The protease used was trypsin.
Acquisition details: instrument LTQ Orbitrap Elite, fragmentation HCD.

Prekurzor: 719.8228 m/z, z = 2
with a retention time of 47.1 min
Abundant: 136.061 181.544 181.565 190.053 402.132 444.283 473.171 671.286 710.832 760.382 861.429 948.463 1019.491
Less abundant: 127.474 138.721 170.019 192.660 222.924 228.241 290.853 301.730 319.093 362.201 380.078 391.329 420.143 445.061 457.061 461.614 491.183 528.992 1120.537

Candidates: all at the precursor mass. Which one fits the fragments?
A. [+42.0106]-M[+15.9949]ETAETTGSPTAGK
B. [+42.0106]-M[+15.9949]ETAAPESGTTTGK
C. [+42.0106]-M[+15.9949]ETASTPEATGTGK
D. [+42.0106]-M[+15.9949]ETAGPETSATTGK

The answer is [+42.0106]-M[+15.9949]ETASTPEATGTGK, option C. The number of matched b and y ions is 7 for A, 7 for B, 10 for C and 7 for D.

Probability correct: 0.99
Marked peaks: 190.053 b1, 319.093 b2, 362.201 y4, 402.132 b3-H2O, 420.143 b3, 473.171 b4-H2O, 491.183 b4, 760.382 y8, 861.429 y9, 948.463 y10, 1019.491 y11, 1120.537 y12